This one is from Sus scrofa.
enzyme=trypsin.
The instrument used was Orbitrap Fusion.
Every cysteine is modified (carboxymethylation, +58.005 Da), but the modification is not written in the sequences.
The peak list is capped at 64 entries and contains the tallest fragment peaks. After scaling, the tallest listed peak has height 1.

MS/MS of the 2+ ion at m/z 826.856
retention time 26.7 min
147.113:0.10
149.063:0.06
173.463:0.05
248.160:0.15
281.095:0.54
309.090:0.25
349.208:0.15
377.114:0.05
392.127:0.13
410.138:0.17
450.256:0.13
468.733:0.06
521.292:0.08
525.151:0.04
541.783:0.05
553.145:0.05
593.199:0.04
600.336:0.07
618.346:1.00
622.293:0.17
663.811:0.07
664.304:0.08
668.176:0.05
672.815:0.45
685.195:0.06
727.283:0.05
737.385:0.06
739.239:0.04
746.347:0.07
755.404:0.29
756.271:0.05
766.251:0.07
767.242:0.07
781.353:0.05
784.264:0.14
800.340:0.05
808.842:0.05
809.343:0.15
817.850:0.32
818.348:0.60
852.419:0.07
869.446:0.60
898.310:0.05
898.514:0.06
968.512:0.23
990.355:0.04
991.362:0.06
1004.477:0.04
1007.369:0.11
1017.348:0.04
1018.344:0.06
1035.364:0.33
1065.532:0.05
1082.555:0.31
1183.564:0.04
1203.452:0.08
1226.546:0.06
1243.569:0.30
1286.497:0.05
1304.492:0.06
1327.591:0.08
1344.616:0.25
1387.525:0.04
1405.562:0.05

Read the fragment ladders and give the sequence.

Precursor record: m/z 826.856 | charge 2+ | neutral mass 1651.697 Da.

From a start of water plus a proton (19.018), the y ions read from the C-terminal end:
y1 147.113: +128.095 = K
y2 248.160: +101.047 = T
y3 349.208: +101.048 = T
y4 450.256: +101.048 = T
y5 521.292: +71.036 = A
y6 618.346: +97.054 = P
y7 755.404: +137.058 = H
y8 869.446: +114.042 = N
y9 968.512: +99.066 = V
y10 1082.555: +114.043 = N
y11 1243.569: +161.014 = C(+58.01)
y12 1344.616: +101.047 = T
How far from the last y ion to MH+? 308.09 = a gap that could be C(+58.01) + F

Beginning at a proton (1.007), read the b ions from the N-terminus:
b2 309.090: +308.083 = a gap that could be C(+58.01) + F
b3 410.138: +101.048 = T
b5 685.195: +275.057 = a gap that could be C(+58.01) + N
b6 784.264: +99.069 = V
b7 898.310: +114.046 = N
b8 1035.364: +137.054 = H
b10 1203.452: +168.088 = a gap that could be A + P
b11 1304.492: +101.040 = T
(MH+ - H2O) less the final b ion: 330.20 = an unresolved gap

Sequence with mass gaps: [308.083]TCNVNHPATTTK.

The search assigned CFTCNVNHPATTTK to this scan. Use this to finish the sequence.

- C[+58.0055]F: calculated 308.083, observed 308.083
Its calculated mass is 1651.697 Da, and the precursor gives 1651.697.

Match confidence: 99%
Peak assignments:
mz,ion
618.35,y6
818.35,parent-NH3++
869.45,y8
281.10,a2
672.82,y12++
1035.36,b8
817.85,parent-H2O++
1082.56,y10
1243.57,y11
755.40,y7
309.09,b2
1344.62,y12
968.51,y9
410.14,b3
622.29,y11++
248.16,y2
349.21,y3
784.26,b6
450.26,y4
392.13,b3-H2O
1007.37,a8
147.11,y1
664.30,y12-NH3++
521.29,y5
1327.59,y12-NH3
1203.45,b10
746.35,y13++
766.25,b6-H2O
767.24,b6-NH3
663.81,y12-H2O++
852.42,y8-NH3
600.34,y6-H2O
1226.55,y11-NH3
685.20,b5
1018.34,b8-NH3
1304.49,b11
377.11,internal TCN
1286.50,b11-H2O
553.15,b4-H2O
898.31,b7
756.27,a6
1405.56,b12
1065.53,y10-NH3
541.78,y10++
1017.35,b8-H2O